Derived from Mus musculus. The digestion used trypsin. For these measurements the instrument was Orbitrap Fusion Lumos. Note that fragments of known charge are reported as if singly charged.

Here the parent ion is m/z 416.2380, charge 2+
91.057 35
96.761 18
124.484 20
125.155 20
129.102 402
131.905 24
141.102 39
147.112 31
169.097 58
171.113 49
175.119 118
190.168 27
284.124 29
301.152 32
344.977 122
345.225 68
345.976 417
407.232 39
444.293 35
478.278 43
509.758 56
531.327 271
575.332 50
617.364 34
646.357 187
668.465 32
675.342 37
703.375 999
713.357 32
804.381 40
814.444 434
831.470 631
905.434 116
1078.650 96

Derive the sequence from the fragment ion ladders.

The precursor has m/z 416.2380 and charge 2+, which gives a neutral mass of 830.461 Da.

y series, reading in from the C-terminus, initial value water plus a proton (19.018):
y1 175.119: +156.101 = R
y3 345.225: +170.106 = a gap that could be A + V, or G + L/I
y4 444.293: +99.068 = V
y5 531.327: +87.034 = S
y6 646.357: +115.030 = D
y7 703.375: +57.018 = G
How far from the last y ion to MH+? 128.09 = K

The steps fix KGDSV{170.106}R, where a mass stands for residues that they leave open.

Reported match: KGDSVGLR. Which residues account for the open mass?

Gap 170.106 -> GL (170.106)
Whole peptide: calculated 830.461 Da, measured 830.461.

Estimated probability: 99%
Fragment ions: 703.375 -> y_7; 831.470 -> precursor; 531.327 -> y_5; 646.357 -> y_6; 175.119 -> y_1; 345.225 -> y_3; 169.097 -> b_2-NH3; 407.232 -> precursor-H2O 2+; 444.293 -> y_4; 301.152 -> b_3; 284.124 -> b_3-NH3